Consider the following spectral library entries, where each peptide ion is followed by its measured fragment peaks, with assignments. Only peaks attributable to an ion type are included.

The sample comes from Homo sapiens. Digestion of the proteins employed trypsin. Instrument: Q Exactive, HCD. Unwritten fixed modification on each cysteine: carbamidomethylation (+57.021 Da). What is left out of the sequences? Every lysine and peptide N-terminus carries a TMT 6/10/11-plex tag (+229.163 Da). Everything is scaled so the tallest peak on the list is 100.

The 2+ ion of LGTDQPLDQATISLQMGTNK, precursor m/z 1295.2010
1845.999 (I=6) [y15]
1635.844 (I=4) [y13]
1520.834 (I=9) [y12]
1503.807 (I=7) [y12-NH3]
1482.795 (I=7) [b12]
1464.791 (I=5) [b12-H2O]
1392.770 (I=8) [y11]
1369.711 (I=8) [b11]
1321.734 (I=8) [y10]
1286.678 (I=6) [p-NH3++]
1286.195 (I=6) [p-H2O++]
1268.670 (I=10) [b10]
1220.687 (I=9) [y9]
1197.629 (I=9) [b9]
1107.603 (I=28) [y8]
1069.573 (I=39) [b8]
1020.572 (I=12) [y7]
954.548 (I=9) [b7]
926.549 (I=8) [a7]
907.485 (I=17) [y6]
890.460 (I=9) [y6-NH3]
841.457 (I=8) [b6]
779.428 (I=27) [y5]
744.409 (I=47) [b5]
716.413 (I=12) [a5]
648.388 (I=29) [y4]
616.350 (I=100) [b4]
591.366 (I=8) [y3]
501.323 (I=9) [b3]
490.319 (I=15) [y2]
454.230 (I=5) [int(DQPL)]
400.276 (I=11) [b2]
376.276 (I=16) [y1]
343.254 (I=19) [b1]
326.171 (I=5) [int(PLD)]
315.259 (I=13) [a1]
230.170 (I=71) [tag ion]
Conf.: very strong